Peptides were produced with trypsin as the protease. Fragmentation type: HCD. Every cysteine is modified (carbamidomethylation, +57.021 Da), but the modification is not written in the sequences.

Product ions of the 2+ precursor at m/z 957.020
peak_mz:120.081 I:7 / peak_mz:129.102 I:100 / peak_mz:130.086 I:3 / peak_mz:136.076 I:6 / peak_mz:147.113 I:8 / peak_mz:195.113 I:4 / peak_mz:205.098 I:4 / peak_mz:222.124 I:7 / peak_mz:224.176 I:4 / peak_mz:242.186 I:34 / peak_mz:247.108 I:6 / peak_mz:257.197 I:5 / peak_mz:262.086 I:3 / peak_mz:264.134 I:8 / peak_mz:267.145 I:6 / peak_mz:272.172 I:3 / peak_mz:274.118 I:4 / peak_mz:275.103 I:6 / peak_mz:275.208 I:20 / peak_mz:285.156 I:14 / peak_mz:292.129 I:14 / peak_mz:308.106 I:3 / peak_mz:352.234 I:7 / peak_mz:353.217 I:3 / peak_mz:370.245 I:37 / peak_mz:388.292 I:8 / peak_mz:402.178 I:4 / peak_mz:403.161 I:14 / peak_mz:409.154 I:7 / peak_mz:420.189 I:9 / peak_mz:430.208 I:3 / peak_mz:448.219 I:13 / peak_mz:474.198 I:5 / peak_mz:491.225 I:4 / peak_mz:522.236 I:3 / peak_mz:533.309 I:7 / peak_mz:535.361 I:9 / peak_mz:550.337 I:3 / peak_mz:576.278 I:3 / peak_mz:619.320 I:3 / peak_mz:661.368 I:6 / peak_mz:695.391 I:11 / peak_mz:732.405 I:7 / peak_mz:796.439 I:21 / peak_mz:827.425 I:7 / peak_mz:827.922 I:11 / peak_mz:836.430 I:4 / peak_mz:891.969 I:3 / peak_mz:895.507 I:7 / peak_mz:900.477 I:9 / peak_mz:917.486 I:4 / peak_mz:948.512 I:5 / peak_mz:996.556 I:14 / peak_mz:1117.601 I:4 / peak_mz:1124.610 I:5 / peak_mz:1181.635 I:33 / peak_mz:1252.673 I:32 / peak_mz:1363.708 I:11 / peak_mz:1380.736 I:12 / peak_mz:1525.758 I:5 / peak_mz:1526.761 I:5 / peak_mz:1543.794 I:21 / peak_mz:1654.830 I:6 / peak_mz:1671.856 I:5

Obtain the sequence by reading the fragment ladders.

For precursor m/z 957.020 and charge 2+: neutral mass 1912.025 Da.

y ions read from the C-terminal end; the starting point is water plus a proton (19.018):
y1 147.113: +128.095 = K
y2 275.208: +128.095 = K
y3 388.292: +113.084 = L/I
y4 535.361: +147.069 = F
y5 695.391: +160.030 = C(+57.02)
y6 796.439: +101.048 = T
y7 895.507: +99.068 = V
y8 996.556: +101.049 = T
y9 1124.610: +128.054 = Q
y10 1181.635: +57.025 = G
y11 1252.673: +71.038 = A
y12 1380.736: +128.063 = Q
y13 1543.794: +163.058 = Y
y14 1671.856: +128.062 = Q
MH+ exceeds the last y ion by 241.18, corresponding to perhaps K + L/I (order unknown)

b ions, from the N-terminus, starting at a proton (1.007):
b2 242.186: +241.179 = perhaps K + L/I (order unknown)
b3 370.245: +128.059 = Q
b4 533.309: +163.064 = Y
b5 661.368: +128.059 = Q
b6 732.405: +71.037 = A
b8 917.486: +185.081 = perhaps A + N, or G + Q (order unknown)
b10 1117.601: +200.115 = perhaps L/I + S, or T + V (order unknown)
b? 1525.758: +408.157 = a stretch that the mass alone does not identify
From the last b ion up to MH+ less water: 369.26 = a stretch that the mass alone does not identify

The steps fix (241.179 Da)QYQAGQTVTCFLKK, where a mass stands for residues that they leave open. Read L as L or I.

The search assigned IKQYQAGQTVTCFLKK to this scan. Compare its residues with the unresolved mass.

IK accounts for the 241.179 gap (calc. 241.179).
Whole peptide: calculated 1912.024 Da, measured 1912.025.

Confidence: firm, 99%
Fragment matches: y1-H2O at 129.102; b3 at 370.245; b2 at 242.186; y10 at 1181.635; y11 at 1252.673; y13 at 1543.794; y6 at 796.439; y2 at 275.208; y8 at 996.556; int QY at 292.129; y12 at 1380.736; y12-NH3 at 1363.708; y14-NH3++ at 827.922; y5 at 695.391; y15++ at 900.477; int QYQ at 420.189; y4 at 535.361; int QY-CO at 264.134; y3 at 388.292; y1 at 147.113; int TCF at 409.154; y7 at 895.507; b3-H2O at 352.234; b4 at 533.309; imm F at 120.081; b6 at 732.405; y14-H2O++ at 827.425; imm Y at 136.076; y14-NH3 at 1654.830; b5 at 661.368; y9 at 1124.610; precursor-NH3++ at 948.512; y2-H2O at 257.197; y13-NH3 at 1526.761; y14 at 1671.856; b13 at 1525.758; b8 at 917.486; y14++ at 836.430; int QYQA at 491.225; b10 at 1117.601; b2-H2O at 224.176; int CF at 308.106; int TC at 262.086; b3-NH3 at 353.217; y1-NH3 at 130.086; int TCFL at 522.236; y15-NH3++ at 891.969